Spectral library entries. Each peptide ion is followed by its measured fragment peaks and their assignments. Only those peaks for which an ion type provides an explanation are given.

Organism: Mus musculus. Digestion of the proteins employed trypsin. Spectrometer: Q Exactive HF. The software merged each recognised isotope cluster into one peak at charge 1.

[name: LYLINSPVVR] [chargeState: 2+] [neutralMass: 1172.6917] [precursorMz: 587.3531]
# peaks
(671.384,100%) (y6)
(897.552,88%) (y8)
(277.155,84%) (b2)
(784.468,78%) (y7)
(249.160,63%) (a2)
(390.239,21%) (b3)
(557.341,17%) (y5)
(470.309,16%) (y4)
(199.181,12%) (int(LI-CO))
(175.119,9%) (y1)
(1060.620,5%) (y9)
(453.283,4%) (y4-NH3)
(767.440,3%) (y7-NH3)
(227.176,2%) (int(LI))
(654.360,1%) (y6-NH3)
(197.129,1%) (int(PV))
(880.526,1%) (y8-NH3)
$$$$
Est. probability: 0.99

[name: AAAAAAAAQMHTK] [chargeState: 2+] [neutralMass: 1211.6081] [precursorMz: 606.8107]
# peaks
(857.429,100%) (y8)
(214.119,96%) (b3)
(928.469,92%) (y9)
(285.156,78%) (b4)
(786.393,63%) (y7)
(143.082,52%) (b2)
(715.357,45%) (y6)
(356.193,40%) (b5)
(999.501,34%) (y10)
(257.160,31%) (a4)
(385.220,22%) (y3)
(427.230,19%) (b6)
(516.259,15%) (y4)
(644.317,10%) (y5)
(248.160,9%) (y2)
(328.198,9%) (a5)
(498.268,6%) (b7)
(367.208,6%) (y3-H2O)
(147.113,4%) (y1)
(500.254,4%) (y10(2+))
(464.736,4%) (y9(2+))
(409.218,3%) (b6-H2O)
$$$$
Est. probability: 0.99

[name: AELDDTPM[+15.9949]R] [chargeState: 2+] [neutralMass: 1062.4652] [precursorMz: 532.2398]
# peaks
(201.087,100%) (b2)
(173.092,71%) (a2)
(799.393,69%) (y7-CH4SO)
(750.308,65%) (y6)
(863.392,56%) (y7)
(686.309,46%) (y6-CH4SO)
(520.256,38%) (y4)
(419.206,37%) (y3)
(635.281,33%) (y5)
(175.119,29%) (y1)
(571.283,22%) (y5-CH4SO)
(456.257,17%) (y4-CH4SO)
(314.171,11%) (b3)
(355.209,10%) (y3-CH4SO)
$$$$
Est. probability: 0.99